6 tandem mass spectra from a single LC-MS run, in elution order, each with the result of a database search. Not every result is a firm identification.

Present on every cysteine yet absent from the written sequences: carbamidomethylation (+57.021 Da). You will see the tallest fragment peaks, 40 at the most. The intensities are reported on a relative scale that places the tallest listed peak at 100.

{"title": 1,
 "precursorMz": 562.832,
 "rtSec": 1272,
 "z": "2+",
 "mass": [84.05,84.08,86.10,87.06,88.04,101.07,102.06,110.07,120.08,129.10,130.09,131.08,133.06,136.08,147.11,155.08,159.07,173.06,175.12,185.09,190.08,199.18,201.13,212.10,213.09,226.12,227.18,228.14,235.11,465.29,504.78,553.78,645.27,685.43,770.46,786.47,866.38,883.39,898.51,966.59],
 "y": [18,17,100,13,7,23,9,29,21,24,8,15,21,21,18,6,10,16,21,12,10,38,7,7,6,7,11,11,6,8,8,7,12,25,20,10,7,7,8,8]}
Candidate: not identified

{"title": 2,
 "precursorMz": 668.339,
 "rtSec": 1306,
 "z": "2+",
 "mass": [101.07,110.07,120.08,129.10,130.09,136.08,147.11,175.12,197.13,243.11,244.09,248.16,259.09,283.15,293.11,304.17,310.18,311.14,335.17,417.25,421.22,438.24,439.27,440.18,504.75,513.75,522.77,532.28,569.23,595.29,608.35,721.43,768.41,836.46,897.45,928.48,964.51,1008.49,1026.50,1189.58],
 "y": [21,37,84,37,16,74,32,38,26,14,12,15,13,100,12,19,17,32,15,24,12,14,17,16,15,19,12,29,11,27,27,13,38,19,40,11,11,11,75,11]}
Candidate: AGNEQDLGIQYK
Certainty: 99%
Not ruled out: none
Bonds covered: 7 of 11; Protein match: Catenin alpha-1 (CTNNA1, P35221); Taxon: Homo sapiens
Explained peaks:
- 101.07: a2+
- 129.10: y1-H2O+
- 130.09: y1-NH3+
- 136.08: immonium Y
- 147.11: y1+
- 310.18: y2+
- 421.22: y3-NH3+
- 438.24: y3+
- 608.35: y5+
- 721.43: y6+
- 836.46: y7+
- 964.51: y8+
- 1008.49: b10-H2O+
- 1026.50: b10+
- 1189.58: b11+

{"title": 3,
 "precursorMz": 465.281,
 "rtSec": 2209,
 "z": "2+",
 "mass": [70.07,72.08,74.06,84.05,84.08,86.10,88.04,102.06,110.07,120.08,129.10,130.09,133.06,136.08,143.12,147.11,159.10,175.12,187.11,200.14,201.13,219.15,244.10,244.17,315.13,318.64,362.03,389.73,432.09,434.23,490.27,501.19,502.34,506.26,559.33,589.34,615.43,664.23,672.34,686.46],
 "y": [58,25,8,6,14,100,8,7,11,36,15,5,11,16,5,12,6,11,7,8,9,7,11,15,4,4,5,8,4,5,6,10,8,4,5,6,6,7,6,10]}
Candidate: DQAIITLR
Certainty: 35%
Not ruled out: none
Explained peaks:
- 74.06: immonium T
- 84.05: immonium Q-NH3
- 86.10: immonium L/I
- 88.04: a1+
- 175.12: y1+
- 244.10: b2+
- 315.13: b3+
- 502.34: y4+
- 615.43: y5+
- 686.46: y6+

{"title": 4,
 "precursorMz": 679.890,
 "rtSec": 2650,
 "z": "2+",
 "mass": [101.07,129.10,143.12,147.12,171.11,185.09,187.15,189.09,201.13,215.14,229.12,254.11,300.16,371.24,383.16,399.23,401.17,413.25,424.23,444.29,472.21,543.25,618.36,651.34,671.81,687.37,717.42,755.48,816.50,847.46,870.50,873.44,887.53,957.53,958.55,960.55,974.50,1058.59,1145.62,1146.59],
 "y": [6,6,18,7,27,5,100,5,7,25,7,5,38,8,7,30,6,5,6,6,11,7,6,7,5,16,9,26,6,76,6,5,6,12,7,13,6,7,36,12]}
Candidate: GLEVIPVTSTTNK
Certainty: 99%
Not ruled out: none
Bonds covered: 6 of 12; Protein match: Pre-mRNA 3'-end-processing factor FIP1 (FIP1L1, Q6UN15); Taxon: Homo sapiens
Explained peaks:
- 129.10: y1-H2O+
- 143.12: a2+
- 147.12: y1+
- 171.11: b2+
- 300.16: b3+
- 399.23: b4+
- 424.23: y8++
- 651.34: y6+
- 847.46: y8+
- 960.55: y9+

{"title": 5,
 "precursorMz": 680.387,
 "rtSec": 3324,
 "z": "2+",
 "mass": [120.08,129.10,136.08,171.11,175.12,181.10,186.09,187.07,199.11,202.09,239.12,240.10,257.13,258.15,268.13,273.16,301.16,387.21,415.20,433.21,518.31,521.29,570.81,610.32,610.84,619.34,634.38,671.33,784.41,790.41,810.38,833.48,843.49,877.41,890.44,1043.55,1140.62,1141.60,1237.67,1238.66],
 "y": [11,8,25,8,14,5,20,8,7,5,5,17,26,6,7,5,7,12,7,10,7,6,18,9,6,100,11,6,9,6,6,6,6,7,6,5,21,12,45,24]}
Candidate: DALNIETAIK[Carbamyl]TK
Certainty: 35%
Not ruled out: none
Explained peaks:
- 129.10: y1-H2O+
- 187.07: b2+
- 833.48: y7+

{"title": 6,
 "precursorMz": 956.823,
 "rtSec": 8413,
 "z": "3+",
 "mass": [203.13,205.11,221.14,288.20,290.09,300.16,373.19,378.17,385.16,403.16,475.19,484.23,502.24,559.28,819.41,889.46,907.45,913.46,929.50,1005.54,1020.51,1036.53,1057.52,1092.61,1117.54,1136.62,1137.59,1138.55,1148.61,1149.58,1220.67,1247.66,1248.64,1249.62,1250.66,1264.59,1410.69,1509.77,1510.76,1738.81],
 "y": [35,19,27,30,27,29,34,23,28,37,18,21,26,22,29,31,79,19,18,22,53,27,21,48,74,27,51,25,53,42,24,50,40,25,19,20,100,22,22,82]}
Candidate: EAVFPFQPGSVAEVCITFDQAN[Deamidated]LTVK
Certainty: 75%
Not ruled out: EAVFPFQPGSVAEVCITFDQ[Deamidated]ANLTVK [10%]
Protein match: Galectin-1 (LGALS1, P09382); Taxon: Homo sapiens
Explained peaks (best match):
- 300.16: b3+
- 373.19: internal VCI
- 819.41: b7+
- 889.46: y8+
- 1036.53: y9+
- 1137.59: y10+
- 1250.66: y11+
- 1410.69: y12+
- 1509.77: y13+
- 1510.76: y13+ isotope

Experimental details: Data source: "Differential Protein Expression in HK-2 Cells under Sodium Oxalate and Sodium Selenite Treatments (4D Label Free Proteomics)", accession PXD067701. Organism of origin: Homo sapiens. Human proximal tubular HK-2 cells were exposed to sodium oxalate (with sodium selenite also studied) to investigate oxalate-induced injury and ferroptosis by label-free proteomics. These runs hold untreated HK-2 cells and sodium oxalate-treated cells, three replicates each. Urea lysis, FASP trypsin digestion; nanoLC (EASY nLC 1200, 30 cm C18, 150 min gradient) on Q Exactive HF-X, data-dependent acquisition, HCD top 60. Sample details: strain: HK-2; material: cells. Enzymatic digestion was performed using trypsin. Fragmentation technique: HCD.